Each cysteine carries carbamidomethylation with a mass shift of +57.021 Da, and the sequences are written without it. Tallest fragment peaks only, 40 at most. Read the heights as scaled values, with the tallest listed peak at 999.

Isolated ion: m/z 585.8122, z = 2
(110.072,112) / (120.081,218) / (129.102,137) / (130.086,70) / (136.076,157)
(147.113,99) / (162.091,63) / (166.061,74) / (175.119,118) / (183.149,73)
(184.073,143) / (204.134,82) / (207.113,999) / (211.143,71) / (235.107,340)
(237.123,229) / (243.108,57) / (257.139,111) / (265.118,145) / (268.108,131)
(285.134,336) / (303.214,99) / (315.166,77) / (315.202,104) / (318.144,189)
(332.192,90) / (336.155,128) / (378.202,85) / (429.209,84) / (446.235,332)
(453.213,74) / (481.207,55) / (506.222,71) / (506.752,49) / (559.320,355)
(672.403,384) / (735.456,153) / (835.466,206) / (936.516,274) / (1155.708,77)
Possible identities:
  SFTYLINQGK	99%
Modified residues: none
Theoretical neutral mass: 1169.6081 Da
Precursor error: +1.5 ppm
Backbone bonds with an ion: 8 of 9
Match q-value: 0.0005
Protein: Voltage-gated potassium channel beta-2 subunit (A0A0F7SL13)
Observed mass: 1169.610 Da
Annotation: [(120.081, "imm F"), (129.102, "y(1)-H2O"), (130.086, "y(1)-NH3"), (136.076, "imm Y"), (147.113, "y(1)"), (204.134, "y(2)"), (207.113, "a(2)"), (235.107, "b(2)"), (237.123, "int. TY-CO"), (243.108, "int. NQ"), (265.118, "int. TY"), (315.166, "y(3)-NH3"), (318.144, "b(3)-H2O"), (332.192, "y(3)"), (336.155, "b(3)"), (378.202, "int. TYL"), (429.209, "y(4)-NH3"), (446.235, "y(4)"), (481.207, "b(4)-H2O"), (559.320, "y(5)"), (672.403, "y(6)"), (835.466, "y(7)"), (936.516, "y(8)")]

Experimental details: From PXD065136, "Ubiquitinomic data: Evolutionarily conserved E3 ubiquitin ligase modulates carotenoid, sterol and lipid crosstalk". Sample organism: Phaffia rhodozyma. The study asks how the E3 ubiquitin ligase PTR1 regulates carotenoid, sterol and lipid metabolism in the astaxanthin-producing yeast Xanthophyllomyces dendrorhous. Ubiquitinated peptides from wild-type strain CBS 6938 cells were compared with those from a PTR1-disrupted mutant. Recorded for this sample: strain: CBS 6938; material: cells; time: 12 h culture; extract: K-ε-GG ubiquitin remnant peptide enrichment. Digestion: trypsin. These are HCD spectra acquired on Q Exactive HF-X.